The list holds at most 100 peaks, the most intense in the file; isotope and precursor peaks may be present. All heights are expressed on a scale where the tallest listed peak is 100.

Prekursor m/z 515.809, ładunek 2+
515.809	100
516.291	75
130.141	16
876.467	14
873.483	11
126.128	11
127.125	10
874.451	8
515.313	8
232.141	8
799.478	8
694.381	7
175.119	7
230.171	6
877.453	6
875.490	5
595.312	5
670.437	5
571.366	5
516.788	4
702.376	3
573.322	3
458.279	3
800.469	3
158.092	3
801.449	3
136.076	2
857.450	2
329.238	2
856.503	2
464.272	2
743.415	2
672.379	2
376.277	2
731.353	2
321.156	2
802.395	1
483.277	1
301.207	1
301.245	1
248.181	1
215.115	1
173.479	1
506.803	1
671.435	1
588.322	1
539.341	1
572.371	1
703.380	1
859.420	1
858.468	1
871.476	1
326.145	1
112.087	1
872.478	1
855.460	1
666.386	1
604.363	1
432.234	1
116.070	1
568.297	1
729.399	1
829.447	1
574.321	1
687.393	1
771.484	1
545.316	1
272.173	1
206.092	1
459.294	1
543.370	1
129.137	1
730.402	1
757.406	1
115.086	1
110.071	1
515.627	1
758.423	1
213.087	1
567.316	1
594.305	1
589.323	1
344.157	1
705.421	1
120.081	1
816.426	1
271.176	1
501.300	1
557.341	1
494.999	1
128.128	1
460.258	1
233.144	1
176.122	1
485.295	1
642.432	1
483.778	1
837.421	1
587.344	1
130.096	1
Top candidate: (+229.16)-VELVEGR, 98%
Calculated mass: 1029.6021 Da | Explained intensity: 49% | Bond coverage: 6 of 6 | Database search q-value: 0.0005 | Protein: glutathione-disulfide reductase (CHLRE_09g396252v5, A0A2K3DEK4) | Precursor neutral mass: 1029.603 Da
Assignments: immonium R-NH3 (112.087); tag reporter (126.128); tag reporter (127.125); tag reporter (128.128); tag reporter (129.137); tag reporter (130.141); y1-NH3 (158.092); y1 (175.119); y1 M+1 (176.122); y2-NH3 (215.115); cleaved tag (230.171); y2 (232.141); y2 M+1 (233.144); a1 (301.245); b1 (329.238); y3-NH3 (344.157); b2 (458.279); y4 (460.258); p-H2O 2+ (506.803); p 2+ (515.809); a3 (543.370); b3 (571.366); b3 M+1 (572.371); b4 (670.437); b4 M+1 (671.435); y6 (702.376); y6 M+1 (703.380); a5 (771.484); b5 (799.478); b6 (856.503)

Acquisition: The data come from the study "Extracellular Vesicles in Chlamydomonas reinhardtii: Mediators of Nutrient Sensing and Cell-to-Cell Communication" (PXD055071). Sample: Chlamydomonas reinhardtii. The study examines extracellular vesicles released by the green microalga Chlamydomonas reinhardtii at different growth stages and under nitrogen depletion. EV proteomes were compared across logarithmic growth, nitrogen depletion and plateau (stationary) stage cultures, each in triplicate. The protein sample was treated with trypsin for digestion. Mass spectrometer Orbitrap Fusion, fragmentation HCD.